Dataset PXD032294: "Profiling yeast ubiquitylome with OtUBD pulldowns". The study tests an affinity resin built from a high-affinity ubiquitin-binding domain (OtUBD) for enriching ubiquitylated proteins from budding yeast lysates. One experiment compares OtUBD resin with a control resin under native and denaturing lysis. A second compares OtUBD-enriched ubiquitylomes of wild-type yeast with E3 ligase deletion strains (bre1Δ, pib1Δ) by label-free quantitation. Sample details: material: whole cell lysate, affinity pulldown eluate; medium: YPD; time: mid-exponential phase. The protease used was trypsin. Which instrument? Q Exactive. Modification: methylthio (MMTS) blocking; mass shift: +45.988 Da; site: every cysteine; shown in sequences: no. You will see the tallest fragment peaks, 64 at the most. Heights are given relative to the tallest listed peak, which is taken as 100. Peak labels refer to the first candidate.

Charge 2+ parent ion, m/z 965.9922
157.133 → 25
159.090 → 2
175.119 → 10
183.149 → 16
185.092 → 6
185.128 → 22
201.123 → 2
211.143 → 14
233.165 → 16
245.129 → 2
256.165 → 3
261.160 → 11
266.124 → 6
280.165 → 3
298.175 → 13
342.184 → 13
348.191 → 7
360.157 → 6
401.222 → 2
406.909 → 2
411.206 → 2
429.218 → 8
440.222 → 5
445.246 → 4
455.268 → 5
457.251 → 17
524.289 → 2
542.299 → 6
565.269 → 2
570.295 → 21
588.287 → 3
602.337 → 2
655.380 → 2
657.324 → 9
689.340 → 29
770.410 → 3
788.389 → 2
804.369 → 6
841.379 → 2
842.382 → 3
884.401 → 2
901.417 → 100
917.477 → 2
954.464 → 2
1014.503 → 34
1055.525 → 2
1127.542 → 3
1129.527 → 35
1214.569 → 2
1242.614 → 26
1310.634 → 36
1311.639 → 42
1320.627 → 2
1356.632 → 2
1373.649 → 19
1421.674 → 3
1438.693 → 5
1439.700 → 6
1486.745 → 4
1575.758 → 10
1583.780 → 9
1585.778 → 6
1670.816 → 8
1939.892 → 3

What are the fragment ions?
y1 175.119; y4 457.251; y5 588.287; y6 689.340; y7 804.369; y8 901.417; y9 1014.503; y10 1129.527; y10^2+ 565.269; y11 1242.614; y12 1373.649; y13 1486.745; y14 1583.780; y15 1670.816; b2 261.160; b3 348.191; b4 445.246; b8 917.477; y4-NH3 440.222; y8-NH3 884.401; y12-NH3 1356.632; a2 233.165; int(PI-CO) 183.149; int(SP) 185.092; int(IS) 201.123; int(PI) 211.143; int(IM) 245.129; int(ISP-H2O) 280.165; int(ISP) 298.175; int(PIM) 342.184; int(MLD) 360.157; int(SPIM) 429.218; int(PIML) 455.268; int(PIMLD) 570.295

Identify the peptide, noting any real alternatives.
FISPIMLDIPDTMPNAR
How sure: 99%
Runners-up: none

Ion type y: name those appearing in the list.
y1, y4, y5, y6, y7, y8, y9, y10, y11, y12, y13, y14 and y15.

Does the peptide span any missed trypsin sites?
Missed sites: 0.

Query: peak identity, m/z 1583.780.
m/z 1583.780 is due to y14, that is, the last 14 residues (PIMLDIPDTMPNAR), charge 1+.

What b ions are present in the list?
b2, b3, b4 and b8.